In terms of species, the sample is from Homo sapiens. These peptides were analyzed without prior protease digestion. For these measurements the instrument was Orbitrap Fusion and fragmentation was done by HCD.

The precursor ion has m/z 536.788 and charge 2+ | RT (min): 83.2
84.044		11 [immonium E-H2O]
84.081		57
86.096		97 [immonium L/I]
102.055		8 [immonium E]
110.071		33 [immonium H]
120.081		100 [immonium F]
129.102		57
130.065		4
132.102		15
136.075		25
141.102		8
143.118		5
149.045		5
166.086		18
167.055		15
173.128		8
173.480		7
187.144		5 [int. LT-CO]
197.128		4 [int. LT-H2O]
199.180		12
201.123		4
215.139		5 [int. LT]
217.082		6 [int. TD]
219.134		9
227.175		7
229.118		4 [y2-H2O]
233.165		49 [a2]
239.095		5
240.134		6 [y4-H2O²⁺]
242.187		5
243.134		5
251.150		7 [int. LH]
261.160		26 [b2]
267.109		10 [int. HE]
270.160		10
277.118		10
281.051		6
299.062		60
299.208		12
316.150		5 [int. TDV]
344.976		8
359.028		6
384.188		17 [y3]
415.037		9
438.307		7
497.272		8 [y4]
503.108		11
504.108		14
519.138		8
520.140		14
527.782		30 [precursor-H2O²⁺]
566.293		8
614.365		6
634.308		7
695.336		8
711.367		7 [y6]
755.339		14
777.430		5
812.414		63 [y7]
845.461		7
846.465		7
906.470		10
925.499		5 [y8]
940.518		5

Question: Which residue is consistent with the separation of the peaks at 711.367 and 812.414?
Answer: The residue mass of threonine (T) is 101.048, which matches the gap of 101.047.

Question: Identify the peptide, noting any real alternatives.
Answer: FLTDVLHEV
Certainty: 99%
Runners-up: -

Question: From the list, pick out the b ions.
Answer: b2.